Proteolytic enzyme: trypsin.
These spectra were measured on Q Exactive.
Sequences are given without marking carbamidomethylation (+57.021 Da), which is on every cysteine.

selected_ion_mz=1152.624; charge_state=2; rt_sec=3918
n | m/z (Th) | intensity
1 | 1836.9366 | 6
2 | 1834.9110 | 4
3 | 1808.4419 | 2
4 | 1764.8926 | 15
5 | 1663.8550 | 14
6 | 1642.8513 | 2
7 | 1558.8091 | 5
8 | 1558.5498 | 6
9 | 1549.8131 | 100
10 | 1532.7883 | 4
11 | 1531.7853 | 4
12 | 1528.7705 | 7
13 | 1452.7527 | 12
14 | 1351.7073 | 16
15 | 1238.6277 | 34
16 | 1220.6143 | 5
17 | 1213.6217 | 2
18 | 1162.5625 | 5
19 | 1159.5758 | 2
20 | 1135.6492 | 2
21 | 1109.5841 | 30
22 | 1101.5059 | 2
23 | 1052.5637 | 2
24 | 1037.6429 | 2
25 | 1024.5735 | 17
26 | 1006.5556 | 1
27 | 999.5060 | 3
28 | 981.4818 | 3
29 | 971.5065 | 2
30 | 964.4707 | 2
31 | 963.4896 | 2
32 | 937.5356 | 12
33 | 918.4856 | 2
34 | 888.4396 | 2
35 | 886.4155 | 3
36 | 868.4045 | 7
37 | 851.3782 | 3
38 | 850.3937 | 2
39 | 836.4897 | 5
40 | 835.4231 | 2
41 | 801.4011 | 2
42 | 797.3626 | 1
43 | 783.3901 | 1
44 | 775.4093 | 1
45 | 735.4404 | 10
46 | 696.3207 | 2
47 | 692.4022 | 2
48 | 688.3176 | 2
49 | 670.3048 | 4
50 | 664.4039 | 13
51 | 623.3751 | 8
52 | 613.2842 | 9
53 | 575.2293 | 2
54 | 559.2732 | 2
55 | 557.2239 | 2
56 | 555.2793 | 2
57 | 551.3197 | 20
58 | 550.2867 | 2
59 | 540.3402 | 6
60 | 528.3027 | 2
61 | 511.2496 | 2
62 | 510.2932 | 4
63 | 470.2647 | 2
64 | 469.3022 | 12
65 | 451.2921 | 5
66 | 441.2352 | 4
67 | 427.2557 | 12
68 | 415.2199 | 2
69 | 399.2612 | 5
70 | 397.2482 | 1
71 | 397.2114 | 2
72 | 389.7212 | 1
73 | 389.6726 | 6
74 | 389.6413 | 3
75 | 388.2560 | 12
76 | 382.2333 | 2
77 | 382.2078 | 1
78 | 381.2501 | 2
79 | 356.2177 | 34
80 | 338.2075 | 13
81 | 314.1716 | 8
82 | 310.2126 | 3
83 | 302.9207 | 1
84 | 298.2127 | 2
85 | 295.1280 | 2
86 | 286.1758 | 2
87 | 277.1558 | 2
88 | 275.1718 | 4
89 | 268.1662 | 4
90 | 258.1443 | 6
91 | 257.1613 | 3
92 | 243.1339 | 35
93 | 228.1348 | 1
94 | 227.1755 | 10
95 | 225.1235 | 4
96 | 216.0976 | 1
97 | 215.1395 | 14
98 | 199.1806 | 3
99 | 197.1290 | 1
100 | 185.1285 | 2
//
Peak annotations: [(275.17, "y2 +QK"), (388.26, "y3 +L"), (551.32, "y4 +Y"), (664.40, "y5 +L"), (735.44, "y6 +A"), (836.49, "y7 +T"), (937.54, "y8 +T"), (1052.56, "y9 +D"), (1109.58, "y10 +G"), (1238.63, "y11 +E"), (1351.71, "y12 +I"), (1452.75, "y13 +T"), (1549.81, "y14 +P"), (775.41, "y14++"), (1663.86, "y15 +N"), (1764.89, "y16 +T"), (243.13, "b2 +EI"), (356.22, "b3 +I"), (469.30, "b4 +L"), (540.34, "b5 +A"), (257.16, "y2-H2O"), (258.14, "y2-NH3"), (1220.61, "y11-H2O"), (1532.79, "y14-NH3"), (225.12, "b2-H2O"), (338.21, "b3-H2O"), (451.29, "b4-H2O"), (623.38, "b6-H2O"), (215.14, "a2"), (185.13, "int(LA)"), (199.18, "int(II-CO)"), (216.10, "int(TN)"), (227.18, "int(II)"), (268.17, "int(LAT-H2O)"), (277.16, "int(LY)"), (286.18, "int(LAT)"), (298.21, "int(ILA)"), (399.26, "int(ILAT)"), (441.24, "int(PTIE)"), (613.28, "int(PTIEGD)")]
First choice: EIILATNPTIEGDTTALYLQK
ID confidence: 99%
Elemental formula: C103H170N24O35
Backbone bonds with an ion: 18 of 20
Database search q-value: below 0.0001
Measured neutral mass: 2303.233 Da